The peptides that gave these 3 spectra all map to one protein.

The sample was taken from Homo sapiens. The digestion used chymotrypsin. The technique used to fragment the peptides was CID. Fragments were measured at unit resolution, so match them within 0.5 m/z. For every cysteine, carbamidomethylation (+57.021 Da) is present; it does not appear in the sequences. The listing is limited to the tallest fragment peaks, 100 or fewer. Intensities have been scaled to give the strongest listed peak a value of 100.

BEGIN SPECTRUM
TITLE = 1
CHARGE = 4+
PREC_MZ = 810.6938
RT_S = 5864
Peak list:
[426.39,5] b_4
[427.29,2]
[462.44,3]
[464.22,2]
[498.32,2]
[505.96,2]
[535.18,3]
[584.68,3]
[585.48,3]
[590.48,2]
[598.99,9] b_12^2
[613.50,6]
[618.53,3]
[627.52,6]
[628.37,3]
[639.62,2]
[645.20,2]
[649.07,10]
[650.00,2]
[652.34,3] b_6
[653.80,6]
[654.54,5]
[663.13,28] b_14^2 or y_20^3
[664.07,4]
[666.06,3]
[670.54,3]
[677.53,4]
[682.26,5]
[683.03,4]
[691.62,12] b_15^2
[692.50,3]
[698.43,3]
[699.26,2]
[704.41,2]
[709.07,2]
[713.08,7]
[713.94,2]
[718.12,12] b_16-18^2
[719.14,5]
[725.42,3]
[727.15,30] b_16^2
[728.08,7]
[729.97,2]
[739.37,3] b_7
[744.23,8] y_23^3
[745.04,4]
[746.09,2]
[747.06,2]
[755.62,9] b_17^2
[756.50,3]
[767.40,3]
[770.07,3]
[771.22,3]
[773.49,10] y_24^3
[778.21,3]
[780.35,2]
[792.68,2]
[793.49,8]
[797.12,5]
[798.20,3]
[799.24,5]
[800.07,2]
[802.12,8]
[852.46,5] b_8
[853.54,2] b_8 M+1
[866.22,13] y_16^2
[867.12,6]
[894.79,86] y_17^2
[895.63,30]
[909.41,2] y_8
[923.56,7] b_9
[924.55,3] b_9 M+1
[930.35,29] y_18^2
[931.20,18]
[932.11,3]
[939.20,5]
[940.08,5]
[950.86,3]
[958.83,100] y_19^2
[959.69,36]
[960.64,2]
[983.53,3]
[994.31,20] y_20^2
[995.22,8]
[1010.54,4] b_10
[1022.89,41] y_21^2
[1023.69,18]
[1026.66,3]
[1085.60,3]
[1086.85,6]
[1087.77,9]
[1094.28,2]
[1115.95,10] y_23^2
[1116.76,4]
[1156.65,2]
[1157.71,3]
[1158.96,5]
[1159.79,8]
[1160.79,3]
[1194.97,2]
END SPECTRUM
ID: IRGVPESLASGEGAGAGLPALDLAKAQREHGVL
P(correct): 99%

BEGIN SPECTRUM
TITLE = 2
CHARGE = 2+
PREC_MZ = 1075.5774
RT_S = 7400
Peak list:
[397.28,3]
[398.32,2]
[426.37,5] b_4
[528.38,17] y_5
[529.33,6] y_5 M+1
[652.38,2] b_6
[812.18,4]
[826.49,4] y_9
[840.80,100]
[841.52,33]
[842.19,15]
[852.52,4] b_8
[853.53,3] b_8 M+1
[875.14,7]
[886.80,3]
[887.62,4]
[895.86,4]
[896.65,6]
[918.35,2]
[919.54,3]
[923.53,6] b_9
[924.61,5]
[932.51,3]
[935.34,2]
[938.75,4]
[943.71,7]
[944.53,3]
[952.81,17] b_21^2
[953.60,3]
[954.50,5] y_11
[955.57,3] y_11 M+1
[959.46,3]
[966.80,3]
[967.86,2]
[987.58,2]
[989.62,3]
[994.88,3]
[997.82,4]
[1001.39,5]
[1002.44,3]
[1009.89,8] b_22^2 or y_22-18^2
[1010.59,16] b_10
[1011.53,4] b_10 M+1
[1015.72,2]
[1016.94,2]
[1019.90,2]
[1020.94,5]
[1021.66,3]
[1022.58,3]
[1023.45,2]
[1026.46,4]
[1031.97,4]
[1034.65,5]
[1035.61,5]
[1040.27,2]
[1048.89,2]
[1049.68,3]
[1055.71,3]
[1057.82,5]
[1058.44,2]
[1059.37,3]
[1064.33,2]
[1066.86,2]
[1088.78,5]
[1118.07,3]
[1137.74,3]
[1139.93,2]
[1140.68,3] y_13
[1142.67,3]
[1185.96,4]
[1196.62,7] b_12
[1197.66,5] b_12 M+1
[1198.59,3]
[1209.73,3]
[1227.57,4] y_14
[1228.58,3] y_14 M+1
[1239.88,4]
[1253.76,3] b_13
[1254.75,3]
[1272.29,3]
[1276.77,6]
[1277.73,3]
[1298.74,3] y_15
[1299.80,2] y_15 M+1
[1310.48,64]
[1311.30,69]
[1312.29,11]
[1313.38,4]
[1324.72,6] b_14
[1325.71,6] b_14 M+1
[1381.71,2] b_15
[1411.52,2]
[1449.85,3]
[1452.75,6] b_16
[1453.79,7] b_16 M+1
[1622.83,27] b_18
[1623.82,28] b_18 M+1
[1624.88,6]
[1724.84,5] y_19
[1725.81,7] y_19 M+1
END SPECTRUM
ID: IRGVPESLASGEGAGAGLPALDL
P(correct): 99%

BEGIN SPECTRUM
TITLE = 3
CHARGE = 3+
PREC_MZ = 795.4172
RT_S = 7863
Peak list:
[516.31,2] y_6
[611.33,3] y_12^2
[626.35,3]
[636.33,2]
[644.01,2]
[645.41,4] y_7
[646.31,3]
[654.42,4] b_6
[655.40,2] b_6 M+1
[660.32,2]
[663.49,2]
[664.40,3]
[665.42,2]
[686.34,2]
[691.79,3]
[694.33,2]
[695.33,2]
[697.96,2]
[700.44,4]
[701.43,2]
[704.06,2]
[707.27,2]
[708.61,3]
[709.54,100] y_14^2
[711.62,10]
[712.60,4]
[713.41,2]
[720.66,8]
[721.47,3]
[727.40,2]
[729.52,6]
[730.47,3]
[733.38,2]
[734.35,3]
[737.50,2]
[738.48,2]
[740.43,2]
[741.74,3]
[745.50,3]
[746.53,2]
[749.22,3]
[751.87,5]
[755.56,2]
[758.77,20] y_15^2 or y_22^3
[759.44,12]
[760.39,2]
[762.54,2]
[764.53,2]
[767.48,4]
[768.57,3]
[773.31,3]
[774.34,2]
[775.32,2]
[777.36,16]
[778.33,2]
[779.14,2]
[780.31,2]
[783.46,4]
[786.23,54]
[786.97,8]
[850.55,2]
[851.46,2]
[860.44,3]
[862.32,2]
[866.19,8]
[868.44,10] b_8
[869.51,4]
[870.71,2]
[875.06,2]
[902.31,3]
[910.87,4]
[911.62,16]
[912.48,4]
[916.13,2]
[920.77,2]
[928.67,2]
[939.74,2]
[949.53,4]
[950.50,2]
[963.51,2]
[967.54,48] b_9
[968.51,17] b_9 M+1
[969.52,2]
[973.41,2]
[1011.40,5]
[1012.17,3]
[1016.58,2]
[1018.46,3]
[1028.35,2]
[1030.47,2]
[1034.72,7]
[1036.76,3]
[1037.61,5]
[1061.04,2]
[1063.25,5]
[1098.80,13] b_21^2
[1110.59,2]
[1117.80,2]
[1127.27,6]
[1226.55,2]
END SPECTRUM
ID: [Gln->pyro-Glu]-QKLSDVTLVPVSCSELEKAGAGL
P(correct): 99%

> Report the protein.
Putative hydrolase DDAH2 (DDAH2, O95865).

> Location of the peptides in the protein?
IRGVPESLASGEGAGAGLPALDL (16-38), IRGVPESLASGEGAGAGLPALDLAKAQREHGVL (16-48), QKLSDVTLVPVSCSELEKAGAGL (250-272).

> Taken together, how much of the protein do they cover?
Coverage = 56/285 residues = 20%.